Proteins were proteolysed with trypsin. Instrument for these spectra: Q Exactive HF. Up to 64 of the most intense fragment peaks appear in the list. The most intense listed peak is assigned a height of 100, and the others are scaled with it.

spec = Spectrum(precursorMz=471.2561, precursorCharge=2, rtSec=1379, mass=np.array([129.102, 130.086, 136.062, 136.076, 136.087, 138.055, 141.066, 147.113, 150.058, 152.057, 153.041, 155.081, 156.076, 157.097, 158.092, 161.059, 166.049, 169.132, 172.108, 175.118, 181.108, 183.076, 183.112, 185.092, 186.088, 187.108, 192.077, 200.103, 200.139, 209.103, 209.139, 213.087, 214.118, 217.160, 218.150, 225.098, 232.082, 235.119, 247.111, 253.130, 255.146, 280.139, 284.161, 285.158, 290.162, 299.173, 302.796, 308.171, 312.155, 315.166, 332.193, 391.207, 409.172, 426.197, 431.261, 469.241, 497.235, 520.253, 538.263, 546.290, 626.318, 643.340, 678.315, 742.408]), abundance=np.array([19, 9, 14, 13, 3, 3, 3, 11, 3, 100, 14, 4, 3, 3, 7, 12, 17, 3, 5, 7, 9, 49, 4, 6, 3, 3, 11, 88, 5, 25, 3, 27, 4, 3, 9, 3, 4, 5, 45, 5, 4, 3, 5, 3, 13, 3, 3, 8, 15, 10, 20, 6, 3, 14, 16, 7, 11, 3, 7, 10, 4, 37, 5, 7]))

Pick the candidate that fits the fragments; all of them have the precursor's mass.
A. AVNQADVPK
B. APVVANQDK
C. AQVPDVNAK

Candidate C: AQVPDVNAK. Matched ions (b and y): 2 for A, 1 for B and 9 for C.

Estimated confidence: almost certain, 99%
Explained peaks: 129.102 y1-H2O; 130.086 y1-NH3; 147.113 y1; 172.108 a2; 183.076 b2-NH3; 200.103 b2; 200.139 y2-H2O; 218.150 y2; 285.158 internal VNA; 299.173 b3; 312.155 internal VPD; 315.166 y3-NH3; 332.193 y3; 426.197 internal PDVN; 431.261 y4; 497.235 internal PDVNA; 546.290 y5; 626.318 y6-NH3; 643.340 y6; 742.408 y7